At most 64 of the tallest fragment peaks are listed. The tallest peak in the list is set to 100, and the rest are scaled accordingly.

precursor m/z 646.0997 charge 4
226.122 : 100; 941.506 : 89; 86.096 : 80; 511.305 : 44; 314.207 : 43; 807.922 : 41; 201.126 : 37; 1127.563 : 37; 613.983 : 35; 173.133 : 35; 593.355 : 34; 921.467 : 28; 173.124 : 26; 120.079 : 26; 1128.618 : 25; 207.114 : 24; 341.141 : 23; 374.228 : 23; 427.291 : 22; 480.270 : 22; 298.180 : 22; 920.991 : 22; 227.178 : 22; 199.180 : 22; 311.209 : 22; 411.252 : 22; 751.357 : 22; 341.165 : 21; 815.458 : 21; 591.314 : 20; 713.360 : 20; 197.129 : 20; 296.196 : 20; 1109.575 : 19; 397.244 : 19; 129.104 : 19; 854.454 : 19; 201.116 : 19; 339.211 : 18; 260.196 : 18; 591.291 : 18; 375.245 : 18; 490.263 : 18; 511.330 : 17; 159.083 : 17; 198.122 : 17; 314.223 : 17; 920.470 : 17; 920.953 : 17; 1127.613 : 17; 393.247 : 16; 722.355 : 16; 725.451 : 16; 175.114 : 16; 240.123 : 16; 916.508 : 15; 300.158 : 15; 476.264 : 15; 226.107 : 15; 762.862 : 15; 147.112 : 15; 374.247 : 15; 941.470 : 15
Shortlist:
1. SLLLTTIPQIGSTEWSETLHNLK | confident, 99%
Modifications: none | Precursor error: -4.0 ppm | Explained intensity: 35% | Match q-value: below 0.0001 | Source protein: S-methyl-5'-thioadenosine phosphorylase (MTAP, Q13126) | Location: 249-271 | Measured neutral mass: 2580.370 Da | Order not shown by the fragments: S1-L2, T5-I7, P8-Q9, G11-E14, S16-L19
What each peak is:
86.096: immonium L/I
147.112: y1+
201.126: b2+
260.196: y2+
296.196: b3-H2O+
314.207: b3+
374.247: y3+
427.291: b4+
511.305: y4+
613.983: y16+++
751.357: y13++
807.922: y14++
920.470: y16++
941.506: y8+
1109.575: y9-H2O+
1127.563: y9+

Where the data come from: Species sampled: Homo sapiens. Shotgun proteome profiling of a human induced pluripotent stem cell line using a long monolithic silica C18 column without prefractionation. Replicate injections were measured to build a protein database; no experimental comparison is designed. The sample: material: induced pluripotent stem cells; strain: 32R1-P32. Protein cleavage by trypsin. Measurements were performed with TripleTOF 5600 as the instrument.